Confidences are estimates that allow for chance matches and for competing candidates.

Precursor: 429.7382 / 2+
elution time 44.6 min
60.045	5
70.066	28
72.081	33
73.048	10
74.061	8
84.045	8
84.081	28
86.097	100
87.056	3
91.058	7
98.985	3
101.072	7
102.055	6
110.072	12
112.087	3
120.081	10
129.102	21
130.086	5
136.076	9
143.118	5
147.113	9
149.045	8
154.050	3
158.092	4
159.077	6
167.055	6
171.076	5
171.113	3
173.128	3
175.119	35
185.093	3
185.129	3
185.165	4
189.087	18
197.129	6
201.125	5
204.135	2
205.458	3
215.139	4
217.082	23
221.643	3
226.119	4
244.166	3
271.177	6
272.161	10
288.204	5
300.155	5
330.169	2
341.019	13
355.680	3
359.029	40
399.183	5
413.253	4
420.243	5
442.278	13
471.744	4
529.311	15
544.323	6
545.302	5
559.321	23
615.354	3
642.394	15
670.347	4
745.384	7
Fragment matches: 60.045 -> a1, 70.066 -> immonium P, 72.081 -> immonium V, 84.045 -> immonium E-H2O, 86.097 -> immonium L/I, 102.055 -> immonium E, 112.087 -> immonium R-NH3, 143.118 -> internal VA-CO, 158.092 -> y1-NH3, 171.113 -> internal VA, 173.128 -> internal LS-CO, 175.119 -> y1, 185.093 -> internal SP, 189.087 -> a2, 197.129 -> internal PV, 201.125 -> internal LS, 217.082 -> b2, 221.643 -> y4 2+, 330.169 -> b3, 442.278 -> y4, 529.311 -> y5, 642.394 -> y6
Peptide matches:
#1 SELSPVAR, high
Formula: C36H63N11O13 | Monoisotopic mass: 857.4607 Da | Cleavages seen: 4 of 7

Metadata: Sample origin: Homo sapiens. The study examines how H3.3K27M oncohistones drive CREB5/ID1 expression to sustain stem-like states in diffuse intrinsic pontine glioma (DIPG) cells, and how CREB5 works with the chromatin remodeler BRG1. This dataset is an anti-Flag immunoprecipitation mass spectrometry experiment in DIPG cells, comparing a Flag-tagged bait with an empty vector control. Whole cell lysates pulled down with anti-Flag affinity gel; eluates run on SDS-PAGE, Coomassie-stained, all bands excised and in-gel digested; LC-MS/MS on Q Exactive HF; proteins searched against human UniProt at 1% FDR. Sample details: material: cells; extract: anti-Flag immunoprecipitation. Digestion protease: trypsin. Fragment spectra were generated by HCD and measured on Q Exactive HF.